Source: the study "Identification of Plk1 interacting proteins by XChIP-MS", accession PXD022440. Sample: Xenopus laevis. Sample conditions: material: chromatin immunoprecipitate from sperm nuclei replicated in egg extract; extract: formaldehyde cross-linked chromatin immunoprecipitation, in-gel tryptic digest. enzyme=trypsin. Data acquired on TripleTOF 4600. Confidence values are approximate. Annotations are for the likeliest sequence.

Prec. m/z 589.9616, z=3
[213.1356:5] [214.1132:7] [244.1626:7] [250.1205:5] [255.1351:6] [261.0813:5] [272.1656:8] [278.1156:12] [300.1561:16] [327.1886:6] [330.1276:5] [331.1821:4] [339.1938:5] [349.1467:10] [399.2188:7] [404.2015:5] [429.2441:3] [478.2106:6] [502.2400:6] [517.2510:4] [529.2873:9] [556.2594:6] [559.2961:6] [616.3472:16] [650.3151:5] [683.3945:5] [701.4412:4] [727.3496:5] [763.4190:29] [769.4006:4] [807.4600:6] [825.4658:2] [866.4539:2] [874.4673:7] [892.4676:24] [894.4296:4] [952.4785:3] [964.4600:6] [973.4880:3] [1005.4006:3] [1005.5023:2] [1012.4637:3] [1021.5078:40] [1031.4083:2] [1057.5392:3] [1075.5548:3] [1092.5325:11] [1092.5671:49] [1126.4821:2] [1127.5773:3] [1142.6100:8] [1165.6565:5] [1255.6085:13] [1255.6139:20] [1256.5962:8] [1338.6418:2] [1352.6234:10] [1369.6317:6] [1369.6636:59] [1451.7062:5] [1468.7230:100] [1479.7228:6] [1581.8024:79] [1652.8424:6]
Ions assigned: y12 = 1468.7230; y13 = 1581.8024; y8 = 1021.5078; y6 = 763.4190; y7 = 892.4676; y5 = 616.3472; b3 = 300.1561; y10 = 1255.6085; NY internal = 278.1156; y9 = 1092.5325; y11-NH3 = 1352.6234; a3 = 272.1656; b4 = 399.2188; y2 = 244.1626; y11 = 1369.6317; y14 = 1652.8424; y8-H2O^2+ = 502.2400; NY-CO internal = 250.1205; y12-NH3 = 1451.7062
Top hit: DALVNYAEEFSERPK, probability 0.99
Mass error: +8.7 ppm | Cleavages seen: 11 of 14 | Precursor neutral mass: 1766.863 Da